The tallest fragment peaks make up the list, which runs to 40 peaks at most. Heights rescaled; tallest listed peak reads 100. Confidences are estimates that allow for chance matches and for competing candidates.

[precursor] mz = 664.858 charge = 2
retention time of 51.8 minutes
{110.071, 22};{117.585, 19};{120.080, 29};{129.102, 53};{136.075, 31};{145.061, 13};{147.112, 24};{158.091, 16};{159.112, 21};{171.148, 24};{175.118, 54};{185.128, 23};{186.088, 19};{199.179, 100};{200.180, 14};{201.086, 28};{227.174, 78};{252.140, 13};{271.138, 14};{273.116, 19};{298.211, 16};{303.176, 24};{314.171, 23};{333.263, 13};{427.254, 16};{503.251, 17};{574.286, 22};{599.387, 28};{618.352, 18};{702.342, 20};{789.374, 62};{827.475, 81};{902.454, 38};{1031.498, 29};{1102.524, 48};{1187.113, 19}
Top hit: ILAELSQAAEQR (secure)
Chemical formula: C56H97N17O20
Backbone bonds with an ion: 9 of 11
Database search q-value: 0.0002
Protein: M23ase beta-sheet core domain-containing protein (NITMOv2_4162, A0A0K2GIV0)
Location: 188-199
Taxon: Nitrospira moscoviensis
Observed mass: 1327.701 Da
Residues whose order the peaks leave open: A9-E10
Annotation:
* 175.118 = y1+ +R
* 303.176 = y2+ +Q
* 503.251 = y4+ +AE
* 574.286 = y5+ +A
* 702.342 = y6+ +Q
* 789.374 = y7+ +S
* 902.454 = y8+ +L
* 1031.498 = y9+ +E
* 1102.524 = y10+ +A
* 227.174 = b2+ +IL
* 298.211 = b3+ +A
* 427.254 = b4+ +E
* 158.091 = y1-NH3+
* 199.179 = a2+
* 185.128 = int. LA
* 201.086 = int. AE
* 271.138 = int. QAA

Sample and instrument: The specimen is from Nitrospira moscoviensis. Soluble proteins: bead/sonication lysis, TCA precipitation, urea, DTT/IAM, trypsin, high pH RP fractionation (8 fractions). Membranes: French press, ultracentrifugation, DDM solubilisation, LysC/trypsin/chymotrypsin digests, Oasis HLB. Nano-LC DDA on Q Exactive Plus, duplicate injections. The sample: run type: fraction series; strain: M-1; genome: NZ_CP011801.1; material: cells; medium: NOB mineral salts medium with nitrite; setting: membrane bioreactor, steady state; extract: soluble protein fraction, high pH reversed-phase fractionated; fraction: high pH fraction 5. Proteins were proteolysed with trypsin.